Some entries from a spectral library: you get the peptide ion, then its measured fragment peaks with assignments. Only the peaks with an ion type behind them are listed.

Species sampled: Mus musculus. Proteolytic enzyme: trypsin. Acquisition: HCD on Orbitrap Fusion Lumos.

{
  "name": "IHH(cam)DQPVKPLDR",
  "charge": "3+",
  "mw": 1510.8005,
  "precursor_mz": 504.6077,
  "ions": [[175.119,0.47,"y1"],[223.156,0.15,"a2"],[250.646,0.11,"y4++"],[251.150,0.14,"b2"],[310.116,0.16,"internal H(cam)D"],[344.663,0.22,"b5++"],[438.169,0.08,"internal H(cam)DQ"],[445.230,0.08,"b3"],[483.256,0.09,"y4-NH3"],[500.283,1.00,"y4"],[560.258,0.20,"b4"],[575.231,0.14,"internal HH(cam)DQ"],[628.377,0.33,"y5"],[631.333,0.20,"y10++"],[688.314,0.49,"b5"],[727.440,0.09,"y6"],[824.493,0.21,"y7"],[1067.573,0.09,"y9"]]
}
How sure: 90%